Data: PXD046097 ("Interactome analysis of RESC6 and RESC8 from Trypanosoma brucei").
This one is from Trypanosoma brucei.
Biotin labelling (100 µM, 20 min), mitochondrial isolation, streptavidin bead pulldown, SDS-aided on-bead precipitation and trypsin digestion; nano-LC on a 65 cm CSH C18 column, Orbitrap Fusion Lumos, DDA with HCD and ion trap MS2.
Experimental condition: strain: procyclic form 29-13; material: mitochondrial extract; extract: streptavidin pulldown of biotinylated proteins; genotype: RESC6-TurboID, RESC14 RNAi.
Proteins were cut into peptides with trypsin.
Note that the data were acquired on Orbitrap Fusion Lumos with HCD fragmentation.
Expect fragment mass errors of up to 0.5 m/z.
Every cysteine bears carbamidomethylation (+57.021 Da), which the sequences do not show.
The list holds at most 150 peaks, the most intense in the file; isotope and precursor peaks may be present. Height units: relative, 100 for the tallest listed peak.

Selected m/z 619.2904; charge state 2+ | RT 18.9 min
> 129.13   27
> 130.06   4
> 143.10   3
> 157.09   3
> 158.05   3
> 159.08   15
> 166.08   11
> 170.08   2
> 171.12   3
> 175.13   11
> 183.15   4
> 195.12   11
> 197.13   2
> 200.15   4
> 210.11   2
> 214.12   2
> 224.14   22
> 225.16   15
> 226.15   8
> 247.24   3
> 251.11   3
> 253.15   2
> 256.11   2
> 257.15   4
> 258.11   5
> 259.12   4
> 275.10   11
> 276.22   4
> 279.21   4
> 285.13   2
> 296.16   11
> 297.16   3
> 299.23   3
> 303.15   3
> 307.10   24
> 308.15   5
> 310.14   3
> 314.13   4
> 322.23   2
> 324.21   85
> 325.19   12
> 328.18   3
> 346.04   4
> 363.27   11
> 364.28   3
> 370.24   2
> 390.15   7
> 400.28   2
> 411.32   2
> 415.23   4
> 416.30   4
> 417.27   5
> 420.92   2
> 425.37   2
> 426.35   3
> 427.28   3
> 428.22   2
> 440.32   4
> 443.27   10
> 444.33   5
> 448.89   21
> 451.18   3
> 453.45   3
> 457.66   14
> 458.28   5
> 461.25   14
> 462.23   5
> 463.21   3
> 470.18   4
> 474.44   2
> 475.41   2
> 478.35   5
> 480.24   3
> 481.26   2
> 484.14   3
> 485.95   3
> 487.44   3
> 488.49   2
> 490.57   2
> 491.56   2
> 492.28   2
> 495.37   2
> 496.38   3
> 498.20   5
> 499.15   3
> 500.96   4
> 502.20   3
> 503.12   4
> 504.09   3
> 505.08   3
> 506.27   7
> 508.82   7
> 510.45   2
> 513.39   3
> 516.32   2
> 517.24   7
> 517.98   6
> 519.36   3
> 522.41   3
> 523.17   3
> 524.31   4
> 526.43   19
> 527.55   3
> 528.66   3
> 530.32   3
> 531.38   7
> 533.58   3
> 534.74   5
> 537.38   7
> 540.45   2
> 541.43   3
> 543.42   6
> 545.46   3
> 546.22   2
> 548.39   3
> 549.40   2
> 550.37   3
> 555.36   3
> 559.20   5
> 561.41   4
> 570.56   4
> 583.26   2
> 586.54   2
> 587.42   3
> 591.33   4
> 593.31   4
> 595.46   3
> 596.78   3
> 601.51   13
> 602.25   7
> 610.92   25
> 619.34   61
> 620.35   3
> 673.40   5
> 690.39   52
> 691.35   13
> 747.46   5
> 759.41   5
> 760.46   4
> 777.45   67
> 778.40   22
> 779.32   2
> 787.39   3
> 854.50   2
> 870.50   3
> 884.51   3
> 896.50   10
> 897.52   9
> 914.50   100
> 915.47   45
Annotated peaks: 175.13 = y1 +R | 363.27 = y3 +ST | 492.28 = y4 +E | 593.31 = y5 +T | 690.39 = y6 +P | 777.45 = y7 +S | 914.50 = y8 +H | 526.43 = y9^2+ +H | 324.21 = b2 +WH | 461.25 = b3 +H | 759.41 = y7-H2O | 896.50 = y8-H2O | 448.89 = y8-H2O^2+ | 443.27 = b3-H2O | 530.32 = b4-H2O | 296.16 = a2 | 364.28 = y3 iso1 | 462.23 = b3 iso1 | 691.35 = y6 iso1 | 778.40 = y7 iso1 | 915.47 = y8 iso1
Peptide: WHHSPTESTR (confidence 0.99)
Modifications: none
Calculated mass: 1236.5636 Da
Cleavages seen: 8 of 9
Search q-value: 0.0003
Organism: Trypanosoma brucei
Order not shown by the fragments: S8-T9